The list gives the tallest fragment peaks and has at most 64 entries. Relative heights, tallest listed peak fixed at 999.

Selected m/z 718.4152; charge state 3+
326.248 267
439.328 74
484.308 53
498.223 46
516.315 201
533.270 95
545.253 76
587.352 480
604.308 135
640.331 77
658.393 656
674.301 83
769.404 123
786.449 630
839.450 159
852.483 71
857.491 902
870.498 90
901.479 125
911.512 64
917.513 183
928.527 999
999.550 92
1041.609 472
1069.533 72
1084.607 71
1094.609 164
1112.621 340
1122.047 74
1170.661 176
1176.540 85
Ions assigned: y9+ (928.527); y8+ (857.491); y6+ (658.393); y7+ (786.449); y5+ (587.352); y10+ (1041.609); b11+ (1112.621); b3+ (326.248); y4+ (516.315); y11+ (1170.661); b11-H2O+ (1094.609); b9+ (870.498); b4+ (439.328); b9-H2O+ (852.483); y9-NH3+ (911.512)
Best candidate: VILIGTGSELEIAAQAAEVLR
ID confidence: 0.99
Modified residues: none; Calculated mass: 2152.2103 Da; Precursor mass error: +6.2 ppm; Intensity explained: 78%; Bond coverage: 11 of 20; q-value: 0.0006; Neutral mass: 2152.224 Da

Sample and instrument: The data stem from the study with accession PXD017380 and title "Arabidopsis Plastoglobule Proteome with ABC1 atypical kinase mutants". The specimen is from Arabidopsis thaliana. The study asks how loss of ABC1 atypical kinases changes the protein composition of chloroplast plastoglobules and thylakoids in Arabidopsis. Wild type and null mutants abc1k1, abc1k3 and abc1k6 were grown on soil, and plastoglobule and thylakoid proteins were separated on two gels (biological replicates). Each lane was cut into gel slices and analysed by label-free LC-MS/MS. Sample conditions: strain: Col-0; time: 2.5 weeks growth; medium: soil, 16 hour photoperiod. The peptides come from proteins digested with trypsin. MS/MS acquired on Q Exactive.